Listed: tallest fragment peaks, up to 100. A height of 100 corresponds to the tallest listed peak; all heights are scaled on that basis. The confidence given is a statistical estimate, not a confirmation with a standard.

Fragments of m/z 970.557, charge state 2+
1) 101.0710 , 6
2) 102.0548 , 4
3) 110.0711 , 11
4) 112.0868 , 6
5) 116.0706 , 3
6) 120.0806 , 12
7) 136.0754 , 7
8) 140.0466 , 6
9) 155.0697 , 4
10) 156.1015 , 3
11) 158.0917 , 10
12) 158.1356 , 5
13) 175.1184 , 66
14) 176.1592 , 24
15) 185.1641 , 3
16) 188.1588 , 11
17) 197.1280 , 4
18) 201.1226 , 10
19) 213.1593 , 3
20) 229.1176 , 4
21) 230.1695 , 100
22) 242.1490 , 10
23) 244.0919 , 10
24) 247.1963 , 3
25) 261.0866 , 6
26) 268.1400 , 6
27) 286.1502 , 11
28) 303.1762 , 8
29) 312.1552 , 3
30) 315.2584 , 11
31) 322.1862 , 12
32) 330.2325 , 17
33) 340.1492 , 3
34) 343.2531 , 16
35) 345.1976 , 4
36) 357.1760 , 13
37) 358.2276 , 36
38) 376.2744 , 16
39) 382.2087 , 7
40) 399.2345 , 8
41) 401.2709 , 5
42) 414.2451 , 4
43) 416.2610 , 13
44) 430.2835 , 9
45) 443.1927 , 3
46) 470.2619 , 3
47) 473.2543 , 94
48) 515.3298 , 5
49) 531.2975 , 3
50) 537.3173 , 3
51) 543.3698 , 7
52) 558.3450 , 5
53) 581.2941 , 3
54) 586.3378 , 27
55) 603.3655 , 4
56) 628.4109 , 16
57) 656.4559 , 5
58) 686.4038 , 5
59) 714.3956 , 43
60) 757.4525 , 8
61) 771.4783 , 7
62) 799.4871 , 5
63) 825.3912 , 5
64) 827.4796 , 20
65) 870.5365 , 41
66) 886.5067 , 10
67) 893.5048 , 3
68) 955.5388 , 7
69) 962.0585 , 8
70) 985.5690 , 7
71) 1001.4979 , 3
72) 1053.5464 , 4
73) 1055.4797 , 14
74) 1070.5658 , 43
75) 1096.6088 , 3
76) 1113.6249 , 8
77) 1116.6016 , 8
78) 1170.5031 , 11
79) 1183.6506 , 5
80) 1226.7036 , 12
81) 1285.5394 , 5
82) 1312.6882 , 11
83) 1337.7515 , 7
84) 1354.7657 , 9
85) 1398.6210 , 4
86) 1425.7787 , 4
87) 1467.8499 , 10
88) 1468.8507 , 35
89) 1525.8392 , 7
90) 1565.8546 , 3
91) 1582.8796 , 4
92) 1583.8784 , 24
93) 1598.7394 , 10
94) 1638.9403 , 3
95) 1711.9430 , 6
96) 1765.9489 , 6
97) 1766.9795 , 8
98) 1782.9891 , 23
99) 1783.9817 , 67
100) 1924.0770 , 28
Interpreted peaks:
  175.12 y1+
  303.18 y2+
  416.26 y3+
  515.33 y4+
  628.41 y5+
  757.45 y6+
  870.54 y7+
  985.57 y8+
  1113.62 y9+
  1226.70 y10+
  1354.77 y11+
  1467.85 y12+
  1582.88 y13+
  358.23 b1+
  473.25 b2+
  586.34 b3+
  714.40 b4+
  827.48 b5+
  955.54 b6+
  1070.57 b7+
  1183.65 b8+
  1312.69 b9+
  1425.78 b10+
  158.09 y1-NH3+
  286.15 y2-NH3+
  399.23 y3-NH3+
  1337.75 y11-NH3+
  1565.85 y13-NH3+
  1053.55 b7-NH3+
  330.23 a1+
  558.35 a3+
  686.40 a4+
  799.49 a5+
  185.16 internal LV-CO
  201.12 internal DI-CO
  213.16 internal LV
  229.12 internal DI
  242.15 internal IQ
  244.09 internal QD
  357.18 internal DIQ
  470.26 internal DIQL
  101.07 immonium Q
  102.05 immonium E
  112.09 immonium R-NH3
  230.17 tag ion
Top candidate: [TMT6plex]-QDIQLQDIELVLQR, probability 99%
Mods: a TMT 6/10/11-plex tag on the N-terminus | Molecular formula: C82[13C]4H147N22[15N]O27 | Matched intensity: 59% | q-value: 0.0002 | Protein: Uncharacterized protein (NEMVEDRAFT_v1g242875, A7S4W6) | Measured neutral mass: 1939.099 Da | Order not shown by the fragments: none

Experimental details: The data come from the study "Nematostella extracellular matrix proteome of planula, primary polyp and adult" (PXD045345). Material from Nematostella vectensis was analysed. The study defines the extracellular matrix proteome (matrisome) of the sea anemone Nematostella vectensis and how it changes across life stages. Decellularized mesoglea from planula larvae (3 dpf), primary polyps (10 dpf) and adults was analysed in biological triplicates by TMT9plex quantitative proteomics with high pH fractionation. Sample details: material: decellularized mesoglea (extracellular matrix). The digesting enzyme was trypsin. Measured on Q Exactive.